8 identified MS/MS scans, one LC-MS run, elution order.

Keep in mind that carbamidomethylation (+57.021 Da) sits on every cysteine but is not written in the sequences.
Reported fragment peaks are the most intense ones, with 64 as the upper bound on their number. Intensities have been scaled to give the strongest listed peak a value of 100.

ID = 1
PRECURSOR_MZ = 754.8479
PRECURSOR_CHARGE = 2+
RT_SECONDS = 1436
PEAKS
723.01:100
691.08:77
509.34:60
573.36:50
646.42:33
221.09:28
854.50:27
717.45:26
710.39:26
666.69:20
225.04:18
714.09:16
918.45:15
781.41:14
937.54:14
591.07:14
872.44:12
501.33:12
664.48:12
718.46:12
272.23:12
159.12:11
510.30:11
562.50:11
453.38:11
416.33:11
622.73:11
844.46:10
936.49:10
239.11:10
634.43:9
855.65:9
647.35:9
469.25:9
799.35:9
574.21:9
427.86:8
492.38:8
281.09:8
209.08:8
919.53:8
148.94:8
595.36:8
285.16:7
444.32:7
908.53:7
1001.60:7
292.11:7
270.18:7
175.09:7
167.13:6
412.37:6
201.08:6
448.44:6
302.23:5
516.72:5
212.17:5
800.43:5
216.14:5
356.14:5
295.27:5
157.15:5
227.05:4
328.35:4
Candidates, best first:
  LSGWM[Oxidation]HAHPGM[Oxidation]PR - 99%
Modified residues: oxidation on M5 and oxidation on M11; Elemental formula: C65H97N21O17S2; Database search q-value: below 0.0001
Ion assignments: [(157.15, "y1-H2O"), (159.12, "imm. W"), (175.09, "y1"), (201.08, "b2"), (272.23, "y2"), (416.33, "a4"), (444.32, "b4"), (573.36, "y5"), (574.21, "y5 isotope"), (710.39, "y6"), (781.41, "y7 or b7-H2O"), (799.35, "b7"), (800.43, "b7 isotope"), (908.53, "a8"), (918.45, "y8 or b8-H2O"), (936.49, "b8")]

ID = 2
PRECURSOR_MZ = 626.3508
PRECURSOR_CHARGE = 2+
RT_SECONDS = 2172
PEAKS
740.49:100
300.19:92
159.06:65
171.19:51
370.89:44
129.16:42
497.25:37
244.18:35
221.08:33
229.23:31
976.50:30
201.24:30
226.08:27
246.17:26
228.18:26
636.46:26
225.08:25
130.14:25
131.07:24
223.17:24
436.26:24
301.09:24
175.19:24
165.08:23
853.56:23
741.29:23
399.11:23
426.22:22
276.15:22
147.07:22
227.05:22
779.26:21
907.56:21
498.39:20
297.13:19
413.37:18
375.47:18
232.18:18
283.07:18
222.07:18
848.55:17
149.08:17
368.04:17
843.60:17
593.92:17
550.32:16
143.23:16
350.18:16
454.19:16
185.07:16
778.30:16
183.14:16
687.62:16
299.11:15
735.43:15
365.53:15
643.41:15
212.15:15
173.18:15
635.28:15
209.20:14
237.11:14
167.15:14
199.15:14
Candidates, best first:
  VAEVLPAEQAPK - 99%
Modified residues: none; Elemental formula: C56H94N14O18; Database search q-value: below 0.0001
Ion assignments: [(129.16, "y1-H2O"), (143.23, "a2"), (147.07, "y1"), (171.19, "b2"), (244.18, "y2"), (300.19, "b3"), (370.89, "y7++"), (643.41, "y6"), (740.49, "y7"), (741.29, "y7 isotope"), (853.56, "y8")]

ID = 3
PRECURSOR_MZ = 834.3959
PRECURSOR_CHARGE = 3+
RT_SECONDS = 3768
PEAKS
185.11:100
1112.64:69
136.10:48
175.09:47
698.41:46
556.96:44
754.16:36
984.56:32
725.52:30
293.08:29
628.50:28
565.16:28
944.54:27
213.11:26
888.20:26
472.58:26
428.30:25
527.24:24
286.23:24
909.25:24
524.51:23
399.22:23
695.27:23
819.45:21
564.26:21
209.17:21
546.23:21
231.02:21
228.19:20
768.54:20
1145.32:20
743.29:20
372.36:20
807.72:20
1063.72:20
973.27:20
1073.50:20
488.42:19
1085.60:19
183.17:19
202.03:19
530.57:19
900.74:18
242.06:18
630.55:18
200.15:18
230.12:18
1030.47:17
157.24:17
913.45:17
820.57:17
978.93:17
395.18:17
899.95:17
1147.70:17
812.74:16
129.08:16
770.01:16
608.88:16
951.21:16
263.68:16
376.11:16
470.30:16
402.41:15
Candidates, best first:
  VLNDDGAYEEPWPAHKELFDR - 90%
Modified residues: none; Elemental formula: C113H161N29O36; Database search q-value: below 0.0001; Protein's organism: Mycolicibacterium smegmatis
Ion assignments: [(136.10, "imm. Y"), (175.09, "y1"), (185.11, "a2"), (213.11, "b2"), (556.96, "y9++ or b5"), (695.27, "b12++"), (698.41, "y11++"), (909.25, "y14++"), (944.54, "y7 or y15++"), (973.27, "y16++"), (1030.47, "y17++"), (1112.64, "y9"), (1145.32, "y19++")]

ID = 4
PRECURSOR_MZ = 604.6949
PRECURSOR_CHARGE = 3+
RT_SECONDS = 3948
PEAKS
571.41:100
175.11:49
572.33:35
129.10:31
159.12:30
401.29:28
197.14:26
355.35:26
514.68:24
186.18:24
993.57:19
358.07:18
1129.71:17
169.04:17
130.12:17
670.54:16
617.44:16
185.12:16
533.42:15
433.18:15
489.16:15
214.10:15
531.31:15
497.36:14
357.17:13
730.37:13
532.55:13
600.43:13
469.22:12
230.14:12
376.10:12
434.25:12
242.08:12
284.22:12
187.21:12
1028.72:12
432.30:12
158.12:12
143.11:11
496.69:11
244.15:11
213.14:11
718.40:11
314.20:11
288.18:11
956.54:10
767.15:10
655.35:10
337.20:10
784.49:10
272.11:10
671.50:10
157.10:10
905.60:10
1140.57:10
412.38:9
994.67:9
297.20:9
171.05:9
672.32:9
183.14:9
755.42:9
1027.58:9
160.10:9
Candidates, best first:
  GQATIVLTGGGTGIGLLKR - 90%
Modified residues: none; Elemental formula: C79H142N24O24; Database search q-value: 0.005; Protein's organism: Mycolicibacterium smegmatis
Ion assignments: [(129.10, "b3++"), (157.10, "y1-H2O"), (158.12, "a2 or y1-NH3"), (169.04, "b2-NH3"), (175.11, "y1"), (186.18, "b2"), (358.07, "b4"), (412.38, "b9-H2O++"), (514.68, "y11++"), (755.42, "b17++"), (784.49, "b8"), (1028.72, "y11"), (1129.71, "y12")]

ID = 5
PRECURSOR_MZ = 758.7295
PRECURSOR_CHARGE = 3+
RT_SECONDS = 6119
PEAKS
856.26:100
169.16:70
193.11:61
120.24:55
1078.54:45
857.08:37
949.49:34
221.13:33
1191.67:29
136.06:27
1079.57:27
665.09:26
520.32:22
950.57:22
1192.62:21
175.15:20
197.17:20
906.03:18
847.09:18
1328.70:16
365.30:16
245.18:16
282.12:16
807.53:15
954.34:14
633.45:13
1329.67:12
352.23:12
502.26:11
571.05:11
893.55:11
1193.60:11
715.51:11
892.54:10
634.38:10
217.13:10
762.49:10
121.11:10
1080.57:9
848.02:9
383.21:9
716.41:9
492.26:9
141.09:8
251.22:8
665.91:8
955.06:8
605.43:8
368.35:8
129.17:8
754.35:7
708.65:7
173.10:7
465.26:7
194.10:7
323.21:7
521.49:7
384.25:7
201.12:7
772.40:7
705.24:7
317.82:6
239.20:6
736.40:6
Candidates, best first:
  GYFPVPALTHLEGPYLNMVR - 99%
Modified residues: none; Elemental formula: C107H160N26O27S; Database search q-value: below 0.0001; Protein's organism: Mycolicibacterium smegmatis
Ion assignments: [(120.24, "imm. F"), (136.06, "imm. Y"), (175.15, "y1"), (193.11, "a2"), (221.13, "b2"), (368.35, "b3"), (465.26, "b4"), (502.26, "y4-NH3"), (571.05, "y15+++"), (665.09, "y11++"), (715.51, "y12++"), (772.40, "y13++"), (807.53, "y14++"), (847.09, "y15-H2O++"), (856.26, "y15++"), (892.54, "y7"), (949.49, "y8"), (950.57, "y8 isotope"), (954.34, "y17++"), (1078.54, "y9"), (1079.57, "y9 isotope"), (1191.67, "y10"), (1192.62, "y10 isotope"), (1328.70, "y11"), (1329.67, "y11 isotope")]

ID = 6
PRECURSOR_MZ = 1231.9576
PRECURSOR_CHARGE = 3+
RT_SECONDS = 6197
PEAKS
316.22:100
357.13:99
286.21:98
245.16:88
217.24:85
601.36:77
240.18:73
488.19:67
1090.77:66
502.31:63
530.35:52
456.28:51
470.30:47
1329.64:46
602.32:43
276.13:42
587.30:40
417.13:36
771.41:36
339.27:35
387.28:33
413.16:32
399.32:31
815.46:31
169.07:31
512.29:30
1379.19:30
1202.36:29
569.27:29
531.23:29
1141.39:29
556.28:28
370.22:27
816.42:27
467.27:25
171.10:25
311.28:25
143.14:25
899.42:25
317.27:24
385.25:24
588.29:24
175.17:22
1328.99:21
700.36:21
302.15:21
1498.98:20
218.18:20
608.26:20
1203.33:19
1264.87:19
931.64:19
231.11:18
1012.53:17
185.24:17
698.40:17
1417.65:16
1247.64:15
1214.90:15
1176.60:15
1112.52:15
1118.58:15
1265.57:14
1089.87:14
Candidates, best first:
  MIAVDAVPAAVGATFTPAQLHTDGIAYLQYTSGSTR - 90%
Modified residues: none; Elemental formula: C164H257N43O52S; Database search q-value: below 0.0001
Ion assignments: [(175.17, "y1"), (217.24, "a2"), (245.16, "b2"), (276.13, "y2"), (316.22, "b3"), (512.29, "b5-H2O"), (530.35, "b5"), (601.36, "b6"), (608.26, "y6"), (700.36, "b7"), (771.41, "y7"), (899.42, "y8"), (1012.53, "y9"), (1264.87, "y23++"), (1328.99, "y25++")]

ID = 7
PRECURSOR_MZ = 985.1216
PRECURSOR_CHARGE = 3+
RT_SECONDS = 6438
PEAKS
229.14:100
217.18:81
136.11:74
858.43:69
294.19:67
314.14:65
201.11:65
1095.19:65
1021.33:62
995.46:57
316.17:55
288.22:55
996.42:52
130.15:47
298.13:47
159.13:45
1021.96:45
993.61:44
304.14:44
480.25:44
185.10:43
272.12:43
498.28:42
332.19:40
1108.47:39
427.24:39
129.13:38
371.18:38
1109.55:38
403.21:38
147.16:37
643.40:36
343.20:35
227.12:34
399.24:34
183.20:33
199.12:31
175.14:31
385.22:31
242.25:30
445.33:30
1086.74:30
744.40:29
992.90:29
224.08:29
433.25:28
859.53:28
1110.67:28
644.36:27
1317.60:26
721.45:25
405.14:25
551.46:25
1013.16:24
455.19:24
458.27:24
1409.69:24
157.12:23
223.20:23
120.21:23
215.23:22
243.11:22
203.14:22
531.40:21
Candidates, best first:
  LDSEASYFGPSFMINWLHNTYGEFK - 99%
Modified residues: none; Elemental formula: C138H189N31O40S; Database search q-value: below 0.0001; Protein's organism: Mycolicibacterium smegmatis
Ion assignments: [(120.21, "imm. F"), (129.13, "y1-H2O"), (136.11, "imm. Y"), (147.16, "y1"), (159.13, "imm. W"), (201.11, "a2"), (223.20, "b4++"), (229.14, "b2"), (288.22, "a3"), (294.19, "y2"), (298.13, "b3-H2O"), (316.17, "b3"), (405.14, "y3-H2O"), (427.24, "b4-H2O"), (445.33, "b4"), (480.25, "y4"), (498.28, "b5-H2O or y8++"), (643.40, "y5"), (744.40, "y6"), (858.43, "y7"), (859.53, "y7 isotope"), (992.90, "y16++"), (995.46, "y8"), (1021.33, "y17++"), (1108.47, "y9")]

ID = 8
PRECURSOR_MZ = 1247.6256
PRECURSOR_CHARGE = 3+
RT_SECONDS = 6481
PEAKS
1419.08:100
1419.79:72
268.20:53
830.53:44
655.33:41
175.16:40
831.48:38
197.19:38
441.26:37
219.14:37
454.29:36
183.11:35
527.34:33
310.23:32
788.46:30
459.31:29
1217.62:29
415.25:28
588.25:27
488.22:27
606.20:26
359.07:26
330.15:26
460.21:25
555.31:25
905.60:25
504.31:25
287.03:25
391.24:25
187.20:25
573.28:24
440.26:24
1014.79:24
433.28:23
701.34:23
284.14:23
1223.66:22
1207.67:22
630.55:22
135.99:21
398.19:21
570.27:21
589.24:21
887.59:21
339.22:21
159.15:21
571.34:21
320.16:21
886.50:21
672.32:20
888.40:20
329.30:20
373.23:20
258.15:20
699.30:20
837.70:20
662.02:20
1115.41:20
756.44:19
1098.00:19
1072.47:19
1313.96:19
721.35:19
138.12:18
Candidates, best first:
  LTAM[Oxidation]ASGASVPIVNALSDEFHPCQVLADLQTLAER - 90%
Modified residues: oxidation on M4; Elemental formula: C161H262N44O54S2; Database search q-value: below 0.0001; Protein's organism: Mycolicibacterium smegmatis
Ion assignments: [(175.16, "y1"), (187.20, "a2"), (197.19, "b2-H2O"), (258.15, "a3"), (268.20, "b3-H2O"), (415.25, "b4-H2O"), (433.28, "b4"), (488.22, "y4"), (504.31, "b5"), (573.28, "b6-H2O"), (701.34, "b8-H2O"), (788.46, "b9-H2O"), (830.53, "y7"), (887.59, "b10-H2O"), (905.60, "b10"), (1115.41, "y19++ or b12"), (1313.96, "y23++"), (1419.08, "y25++")]

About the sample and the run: The sample was sourced from Mycolicibacterium smegmatis. Recorded for this sample: material: whole cells; medium: Middlebrook 7H9; time: mid-exponential phase (OD600 0.8); genotype: wild type. Enzyme: trypsin. Mass spectrometer: Orbitrap Fusion. The fragment scans are low resolution (about ±0.5 m/z).